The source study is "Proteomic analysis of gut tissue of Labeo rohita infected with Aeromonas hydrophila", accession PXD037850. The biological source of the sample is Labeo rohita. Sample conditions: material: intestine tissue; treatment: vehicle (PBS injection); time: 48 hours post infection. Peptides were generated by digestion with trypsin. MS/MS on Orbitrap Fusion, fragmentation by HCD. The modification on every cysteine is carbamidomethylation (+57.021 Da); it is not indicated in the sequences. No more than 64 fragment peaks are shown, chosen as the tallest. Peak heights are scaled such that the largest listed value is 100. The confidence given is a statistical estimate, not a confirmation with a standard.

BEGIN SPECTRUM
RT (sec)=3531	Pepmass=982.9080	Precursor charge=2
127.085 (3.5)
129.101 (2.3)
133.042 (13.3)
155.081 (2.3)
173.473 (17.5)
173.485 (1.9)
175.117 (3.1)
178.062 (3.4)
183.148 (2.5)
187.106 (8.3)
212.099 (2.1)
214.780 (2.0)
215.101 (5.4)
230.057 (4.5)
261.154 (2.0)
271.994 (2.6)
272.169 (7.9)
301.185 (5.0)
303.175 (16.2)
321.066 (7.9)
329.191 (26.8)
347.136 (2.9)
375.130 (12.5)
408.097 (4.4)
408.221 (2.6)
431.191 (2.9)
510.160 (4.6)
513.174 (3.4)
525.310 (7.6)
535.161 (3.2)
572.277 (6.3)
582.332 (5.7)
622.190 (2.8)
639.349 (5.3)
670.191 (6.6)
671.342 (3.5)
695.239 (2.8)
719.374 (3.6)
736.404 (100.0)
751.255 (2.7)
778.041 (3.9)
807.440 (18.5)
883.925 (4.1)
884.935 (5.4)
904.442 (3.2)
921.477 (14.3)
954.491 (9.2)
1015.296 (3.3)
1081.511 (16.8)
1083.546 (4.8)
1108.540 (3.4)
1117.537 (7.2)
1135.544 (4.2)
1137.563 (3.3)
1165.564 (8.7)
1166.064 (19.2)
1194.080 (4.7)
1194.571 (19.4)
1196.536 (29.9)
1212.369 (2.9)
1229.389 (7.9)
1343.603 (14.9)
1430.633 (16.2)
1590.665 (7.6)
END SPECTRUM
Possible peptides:
  DVCCSFDCNAPGGPVGPR, probability 99%
Formula: C79H121N25O28S3
Monoisotopic mass: 1963.7975 Da
Mass error: +2.0 ppm
Explained intensity: 65%
Cleavages seen: 15 of 17
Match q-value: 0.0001
Protein: Tryptophan 2,3-dioxygenase (TDO2, A0A498NRY6)
Observed mass: 1963.801 Da
Residues whose order the peaks leave open: D1-V2, P14-V15
Labelled peaks:
127.085  internal-PG-CO
133.042  imm. C(cam)
155.081  internal-PG
175.117  y1
187.106  a2
215.101  b2
272.169  y2
321.066  internal-CC
329.191  y3
347.136  a3
375.130  b3
408.097  internal-CCS
408.221  internal-PGGPV
510.160  internal-CSFD
525.310  y5
535.161  b4
582.332  y6
622.190  b5
639.349  y7
719.374  y8-NH3
736.404  y8
807.440  y9
921.477  y10
1081.511  y11
1196.536  y12
1212.369  b10-NH3
1229.389  b10
1343.603  y13
1430.633  y14
1590.665  y15